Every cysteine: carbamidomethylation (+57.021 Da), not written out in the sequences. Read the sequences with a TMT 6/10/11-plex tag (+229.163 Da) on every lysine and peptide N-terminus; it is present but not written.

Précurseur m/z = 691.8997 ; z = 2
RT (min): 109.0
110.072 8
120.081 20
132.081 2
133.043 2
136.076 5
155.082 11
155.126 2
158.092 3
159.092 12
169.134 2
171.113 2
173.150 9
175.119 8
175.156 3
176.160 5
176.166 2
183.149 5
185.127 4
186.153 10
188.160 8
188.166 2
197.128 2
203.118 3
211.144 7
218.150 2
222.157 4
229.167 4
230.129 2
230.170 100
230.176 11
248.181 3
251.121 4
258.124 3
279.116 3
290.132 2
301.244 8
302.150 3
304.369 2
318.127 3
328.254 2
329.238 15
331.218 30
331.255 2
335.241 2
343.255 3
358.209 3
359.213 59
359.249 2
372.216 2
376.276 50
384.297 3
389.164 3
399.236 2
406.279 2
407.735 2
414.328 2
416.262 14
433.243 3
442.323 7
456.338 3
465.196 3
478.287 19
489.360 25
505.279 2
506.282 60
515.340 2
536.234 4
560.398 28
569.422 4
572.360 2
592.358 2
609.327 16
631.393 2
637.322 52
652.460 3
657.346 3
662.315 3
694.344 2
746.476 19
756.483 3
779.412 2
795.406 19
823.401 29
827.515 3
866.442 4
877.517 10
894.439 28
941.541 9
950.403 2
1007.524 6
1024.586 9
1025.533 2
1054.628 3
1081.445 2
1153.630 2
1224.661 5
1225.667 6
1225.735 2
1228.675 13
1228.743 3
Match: EFMWALK - 99%
Modified residues: only the fixed ones
Formula: C61[13C]8H105N11[15N]2O14S
Theoretical neutral mass: 1381.7834 Da
Mass error: +1.1 ppm
Intensity explained: 69%
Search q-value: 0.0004
Residues whose order the peaks leave open: none
Interpreted peaks:
120.081: imm. F
159.092: imm. W
185.127: AL internal
230.129: WA-CO internal
230.170: whole tag
251.121: FM-CO internal
258.124: WA internal
279.116: FM internal
290.132: MW-CO internal
318.127: MW internal
331.218: a1
359.213: b1
359.249: y1-NH3
376.276: y1
389.164: MWA internal
465.196: FMW internal
478.287: a2
489.360: y2
506.282: b2
536.234: FMWA internal
560.398: y3
609.327: a3
637.322: b3
746.476: y4
795.406: a4
823.401: b4
866.442: a5
877.517: y5
894.439: b5
1007.524: b6
1024.586: y6

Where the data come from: The biological material was derived from Homo sapiens. The sample: run type: fraction series; material: cells; fraction: 7. Proteins were subjected to digestion with trypsin. These are HCD spectra acquired on Q Exactive HF.